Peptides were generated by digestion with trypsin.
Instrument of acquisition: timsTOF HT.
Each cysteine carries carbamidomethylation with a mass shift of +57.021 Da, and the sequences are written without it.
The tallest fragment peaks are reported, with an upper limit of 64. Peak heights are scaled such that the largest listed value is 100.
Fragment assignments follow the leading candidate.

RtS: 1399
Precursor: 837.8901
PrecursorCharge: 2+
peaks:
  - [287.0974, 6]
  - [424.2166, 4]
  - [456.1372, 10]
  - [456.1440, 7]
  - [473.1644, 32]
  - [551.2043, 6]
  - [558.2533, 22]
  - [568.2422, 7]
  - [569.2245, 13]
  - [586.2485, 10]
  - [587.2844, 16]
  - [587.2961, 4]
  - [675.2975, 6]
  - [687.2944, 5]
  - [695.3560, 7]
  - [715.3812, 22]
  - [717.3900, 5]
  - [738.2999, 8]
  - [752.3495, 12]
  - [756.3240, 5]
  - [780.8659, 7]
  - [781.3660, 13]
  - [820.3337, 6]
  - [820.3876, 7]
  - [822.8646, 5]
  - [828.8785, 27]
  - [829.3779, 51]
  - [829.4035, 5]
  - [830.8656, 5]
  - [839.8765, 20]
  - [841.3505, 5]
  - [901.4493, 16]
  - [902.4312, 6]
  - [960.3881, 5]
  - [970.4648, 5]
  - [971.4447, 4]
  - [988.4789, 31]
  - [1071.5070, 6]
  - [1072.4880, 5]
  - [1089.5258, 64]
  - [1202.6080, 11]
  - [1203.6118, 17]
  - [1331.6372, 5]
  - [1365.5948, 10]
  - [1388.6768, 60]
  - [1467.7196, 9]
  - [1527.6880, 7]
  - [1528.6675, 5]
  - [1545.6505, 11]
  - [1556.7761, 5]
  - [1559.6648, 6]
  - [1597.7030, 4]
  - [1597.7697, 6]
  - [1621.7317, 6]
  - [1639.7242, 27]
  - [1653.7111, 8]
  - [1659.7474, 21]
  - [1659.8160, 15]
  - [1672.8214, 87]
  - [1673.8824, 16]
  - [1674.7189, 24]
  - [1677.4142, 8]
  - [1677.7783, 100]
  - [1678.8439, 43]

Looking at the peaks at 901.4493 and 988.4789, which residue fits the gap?
The gap amounts to 87.0296; the matching residue is serine (S) at residue mass 87.0320.

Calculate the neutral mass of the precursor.
Applying (m/z − 1.00728) × 2 yields 1673.766 Da.

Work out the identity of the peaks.
287.0974 -> b_3, 424.2166 -> y_3, 456.1372 -> b_5-NH3, 473.1644 -> b_5, 558.2533 -> a_6, 568.2422 -> b_6-H2O, 569.2245 -> b_6-NH3, 586.2485 -> b_6, 587.2844 -> y_4, 687.2944 -> b_7, 715.3812 -> y_5, 752.3495 -> y_13++, 756.3240 -> b_8-H2O, 780.8659 -> y_14++, 781.3660 -> y_14++ isotope, 828.8785 -> precursor-H2O++, 829.3779 -> precursor-NH3++, 901.4493 -> y_7, 960.3881 -> b_10, 970.4648 -> y_8-H2O, 971.4447 -> y_8-NH3, 988.4789 -> y_8, 1071.5070 -> y_9-H2O, 1072.4880 -> y_9-NH3, 1089.5258 -> y_9, 1202.6080 -> y_10, 1331.6372 -> y_11, 1365.5948 -> b_13, 1388.6768 -> y_12, 1528.6675 -> b_14

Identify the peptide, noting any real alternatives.
NGDGEITSADKYNYK (99%)

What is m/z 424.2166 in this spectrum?
That peak, m/z 424.2166, is y_3: the last 3 residues (NYK), charge 1+.